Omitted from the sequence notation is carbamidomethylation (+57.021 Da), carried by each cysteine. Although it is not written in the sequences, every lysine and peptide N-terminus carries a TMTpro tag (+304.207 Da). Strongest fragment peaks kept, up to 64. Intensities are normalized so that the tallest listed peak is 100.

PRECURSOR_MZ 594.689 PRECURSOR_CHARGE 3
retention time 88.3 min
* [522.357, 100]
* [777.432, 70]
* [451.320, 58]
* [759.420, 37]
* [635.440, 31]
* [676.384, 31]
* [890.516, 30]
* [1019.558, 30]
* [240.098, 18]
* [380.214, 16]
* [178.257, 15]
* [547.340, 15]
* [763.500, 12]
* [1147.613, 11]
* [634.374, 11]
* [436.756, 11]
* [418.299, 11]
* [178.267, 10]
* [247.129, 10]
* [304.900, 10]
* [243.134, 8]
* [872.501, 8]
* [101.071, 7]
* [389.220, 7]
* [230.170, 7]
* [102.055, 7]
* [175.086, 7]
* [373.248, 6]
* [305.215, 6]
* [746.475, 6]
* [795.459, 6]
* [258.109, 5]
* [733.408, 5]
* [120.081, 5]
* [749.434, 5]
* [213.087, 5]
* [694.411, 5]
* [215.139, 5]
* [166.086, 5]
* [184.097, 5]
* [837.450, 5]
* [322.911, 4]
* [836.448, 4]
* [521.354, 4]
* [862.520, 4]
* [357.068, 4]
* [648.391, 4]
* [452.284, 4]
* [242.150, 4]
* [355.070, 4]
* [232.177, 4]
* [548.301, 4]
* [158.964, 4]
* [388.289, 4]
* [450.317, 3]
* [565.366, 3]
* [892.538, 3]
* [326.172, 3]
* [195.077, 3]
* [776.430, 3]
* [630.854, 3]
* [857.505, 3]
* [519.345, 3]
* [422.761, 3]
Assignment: LEETLEQLAK
Probability: 0.95
Modified residues: only the fixed ones
Chemical formula: C67[13C]14H138N14[15N]4O25
Monoisotopic mass: 1781.0432 Da
Intensity explained: 71%
Bond coverage: 9 of 9
Residues whose order the peaks leave open: none
Explained peaks:
Imm-Q 101.07
Imm-E 102.06
int. TL 215.14
int. EQ-18 240.10
int. QL 242.15
int. LE 243.13
int. EQ 258.11
intact tag 305.22
b1 418.30
y1 451.32
a2 519.35
y2 522.36
b2 547.34
y3 635.44
a3 648.39
b3 676.38
y4-17 746.48
a4 749.43
b4-18 759.42
y4 763.50
b4 777.43
a5 862.52
b5-18 872.50
b5 890.52
y5 892.54
b6 1019.56
b7 1147.61

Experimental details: The sample was sourced from Mus musculus. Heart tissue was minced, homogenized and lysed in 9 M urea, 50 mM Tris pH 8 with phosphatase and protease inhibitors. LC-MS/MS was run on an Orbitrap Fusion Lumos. Sample conditions: material: heart. Protease used: trypsin. Setup: Orbitrap Fusion Lumos, HCD.